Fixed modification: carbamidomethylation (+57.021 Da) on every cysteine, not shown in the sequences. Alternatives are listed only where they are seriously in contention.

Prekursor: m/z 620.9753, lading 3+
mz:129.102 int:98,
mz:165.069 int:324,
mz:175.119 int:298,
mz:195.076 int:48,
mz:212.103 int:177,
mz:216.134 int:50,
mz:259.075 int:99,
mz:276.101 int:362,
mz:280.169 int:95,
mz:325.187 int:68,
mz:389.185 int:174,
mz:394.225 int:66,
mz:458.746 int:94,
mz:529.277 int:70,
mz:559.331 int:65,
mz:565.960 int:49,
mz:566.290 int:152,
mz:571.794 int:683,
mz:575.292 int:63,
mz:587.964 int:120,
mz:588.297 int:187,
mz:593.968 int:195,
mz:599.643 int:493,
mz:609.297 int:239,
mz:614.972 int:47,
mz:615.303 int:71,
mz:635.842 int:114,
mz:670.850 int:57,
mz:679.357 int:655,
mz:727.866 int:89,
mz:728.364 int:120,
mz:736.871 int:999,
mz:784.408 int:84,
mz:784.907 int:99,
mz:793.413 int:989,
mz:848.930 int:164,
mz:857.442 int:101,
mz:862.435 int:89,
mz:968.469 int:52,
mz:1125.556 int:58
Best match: M(ox)QIDSKPEELDRLDR
How sure: 0.99
Molecular formula: C76H129N23O29S | Monoisotopic mass: 1859.9047 Da | Mass error: -0.4 ppm | Matched intensity: 80% | Backbone bonds with an ion: 10 of 14 | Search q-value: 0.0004 | From protein: Chaperone protein ClpB (clpB, P63285) | Position in protein: 403-417 | Organism: Escherichia coli
Fragment matches: {"736.871": "y12 2+", "793.413": "y13 2+", "571.794": "y9 2+", "679.357": "y11 2+", "599.643": "p-CH4SO 3+", "276.101": "b2", "175.119": "y1", "212.103": "b2-CH4SO", "389.185": "b3", "848.930": "y14-NH3 2+", "728.364": "y12-NH3 2+", "635.842": "y10 2+", "857.442": "y14 2+", "259.075": "b2-NH3", "784.907": "y13-NH3 2+", "280.169": "y4 2+", "458.746": "y7 2+", "727.866": "y12-H2O 2+", "784.408": "y13-H2O 2+", "615.303": "p-NH3 3+", "529.277": "y13 3+", "325.187": "b3-CH4SO", "394.225": "y6 2+", "559.331": "y4", "1125.556": "y9-NH3", "670.850": "y11-NH3 2+", "216.134": "internal-SK", "614.972": "p-H2O 3+"}

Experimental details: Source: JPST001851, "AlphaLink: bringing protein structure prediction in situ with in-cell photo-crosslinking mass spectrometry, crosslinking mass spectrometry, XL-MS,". Organism of origin: Escherichia coli. Recorded for this sample: run type: fraction series; strain: K12; material: cells; treatment: photo-leucine labelling and in-cell UV crosslinking; dose: 0.75 mM photo-leucine; time: 22 h growth; medium: M9 minimal medium with 0.2% glucose; extract: membrane fraction, crosslinked peptides enriched by SCX and SEC; fraction: SCX20_SEC10. Digest: trypsin. The spectra were recorded on Orbitrap Fusion Lumos.